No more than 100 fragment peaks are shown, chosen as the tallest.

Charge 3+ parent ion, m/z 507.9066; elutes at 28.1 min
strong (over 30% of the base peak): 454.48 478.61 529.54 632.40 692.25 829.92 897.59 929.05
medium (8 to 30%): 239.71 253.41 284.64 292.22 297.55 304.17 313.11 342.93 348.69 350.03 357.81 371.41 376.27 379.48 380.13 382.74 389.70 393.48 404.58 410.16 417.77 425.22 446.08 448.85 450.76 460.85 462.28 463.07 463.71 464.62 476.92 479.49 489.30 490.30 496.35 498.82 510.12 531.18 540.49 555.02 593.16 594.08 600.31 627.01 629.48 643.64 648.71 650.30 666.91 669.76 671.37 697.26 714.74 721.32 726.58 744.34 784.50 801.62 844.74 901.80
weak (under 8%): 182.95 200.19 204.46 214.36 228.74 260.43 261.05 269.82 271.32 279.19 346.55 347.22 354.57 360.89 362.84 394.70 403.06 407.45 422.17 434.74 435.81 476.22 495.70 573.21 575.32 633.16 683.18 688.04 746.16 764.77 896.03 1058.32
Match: MVDLNAADVEAAM[Oxidation]R [95%]
Modifications: oxidation on M13; Chemical formula: C61H104N18O23S2; Calculated mass: 1520.6963 Da; Precursor mass error: +1.1 ppm; Explained intensity: 10%; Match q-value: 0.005; From protein: Large ribosomal subunit protein uL11 (rplK, A0A2T5IJA7); Taxon: Trichococcus patagoniensis; Stretches of unproven order: M1-N5, A6-D8, A11-R14
Identified fragments:
346.55  y6 2+
446.08  y4-H2O
529.54  b10 2+
573.21  b5
593.16  y5
594.08  y5 M+1
692.25  y6
1058.32  b10

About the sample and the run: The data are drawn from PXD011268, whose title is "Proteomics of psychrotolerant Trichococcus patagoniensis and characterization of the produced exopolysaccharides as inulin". The sample was prepared from Trichococcus patagoniensis. Digest: trypsin. Precursors were fragmented using CID; instrument: LTQ Orbitrap. Fragment masses are of low resolution, good to about 0.5 m/z.